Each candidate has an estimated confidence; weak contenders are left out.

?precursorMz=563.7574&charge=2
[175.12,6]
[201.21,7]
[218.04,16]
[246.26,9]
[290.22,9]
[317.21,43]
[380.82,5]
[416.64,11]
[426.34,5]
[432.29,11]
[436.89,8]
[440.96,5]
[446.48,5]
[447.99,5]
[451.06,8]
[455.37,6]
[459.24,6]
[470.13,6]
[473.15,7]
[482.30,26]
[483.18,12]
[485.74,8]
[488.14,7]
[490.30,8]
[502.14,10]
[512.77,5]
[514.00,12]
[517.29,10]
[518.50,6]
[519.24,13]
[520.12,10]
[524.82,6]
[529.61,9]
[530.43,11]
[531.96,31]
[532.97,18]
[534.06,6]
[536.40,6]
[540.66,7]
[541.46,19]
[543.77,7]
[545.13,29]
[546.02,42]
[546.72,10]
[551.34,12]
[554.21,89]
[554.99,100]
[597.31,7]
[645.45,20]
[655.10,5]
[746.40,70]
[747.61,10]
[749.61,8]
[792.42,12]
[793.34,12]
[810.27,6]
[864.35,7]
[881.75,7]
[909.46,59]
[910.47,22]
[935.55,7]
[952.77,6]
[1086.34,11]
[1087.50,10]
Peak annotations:
175.12	y1
246.26	y2
317.21	y3
530.43	y5
645.45	y6
746.40	y7
909.46	y8
455.37	y8^2+
218.04	b2
482.30	b4
597.31	b5
810.27	b7
792.42	b7-H2O
793.34	b7-NH3
864.35	b8-NH3
935.55	b9-NH3
554.99	precursor-H2O^2+
910.47	y8 isotope
Peptide call: GC[+57.0215]YTDNVAAR
Estimated confidence: secure, 99%
Theoretical neutral mass: 1125.4873 Da
Mass error: +11.5 ppm
Explained intensity: 44%
Bonds covered: 7 of 9
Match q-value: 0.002
Protein match: Glyoxal oxidase (M408DRAFT_28617, A0A0C3ATH2)
Protein's organism: Serendipita vermifera
Measured neutral mass: 1125.500 Da
Residues the ladder does not order: G1-C2, N6-V7

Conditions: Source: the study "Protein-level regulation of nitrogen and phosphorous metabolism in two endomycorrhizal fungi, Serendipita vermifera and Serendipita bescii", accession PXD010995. Sample origin: Serendipita vermifera MAFF 305830. The sample: method: 2D LC-MS/MS, LTQ Orbitrap. The protease used was trypsin. MS2 resolution: low (0.5 m/z tolerance).